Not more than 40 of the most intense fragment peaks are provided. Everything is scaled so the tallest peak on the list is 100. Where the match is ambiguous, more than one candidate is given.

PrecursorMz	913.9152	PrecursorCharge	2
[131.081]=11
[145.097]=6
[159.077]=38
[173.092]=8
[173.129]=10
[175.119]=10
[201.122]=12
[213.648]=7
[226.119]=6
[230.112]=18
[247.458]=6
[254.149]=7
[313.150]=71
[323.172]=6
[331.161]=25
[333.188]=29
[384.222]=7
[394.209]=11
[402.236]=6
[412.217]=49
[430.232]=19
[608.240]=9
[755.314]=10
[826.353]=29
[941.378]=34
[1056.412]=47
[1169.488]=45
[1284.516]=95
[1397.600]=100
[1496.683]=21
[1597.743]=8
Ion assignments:
m/z 175.119: y1+
m/z 333.188: y3+
m/z 608.240: y5+
m/z 755.314: y6+
m/z 826.353: y7+
m/z 941.378: y8+
m/z 1056.412: y9+
m/z 1169.488: y10+
m/z 1284.516: y11+
m/z 1397.600: y12+
m/z 159.077: b2+
m/z 230.112: b3+
m/z 331.161: b4+
m/z 430.232: b5+
m/z 313.150: b4-H2O+
m/z 412.217: b5-H2O+
m/z 131.081: a2+
m/z 402.236: a5+
m/z 145.097: int AT-CO
m/z 173.092: int AT
m/z 173.129: int TV-CO
m/z 201.122: int TV
Rank 1: SAATVIDLDDAFC[Carbamidomethyl]DSAR
How sure: 0.99
Mods: carbamidomethylation on C13; Chemical formula: C75H119N21O30S; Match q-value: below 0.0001; Order not shown by the fragments: S1-A2, C13-D14, S15-A16

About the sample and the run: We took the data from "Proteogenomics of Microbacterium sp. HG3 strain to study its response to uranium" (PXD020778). Organism of origin: Microbacterium sp. Sample conditions: strain: HG3. Enzyme: trypsin. What were the spectra measured on? Q Exactive HF.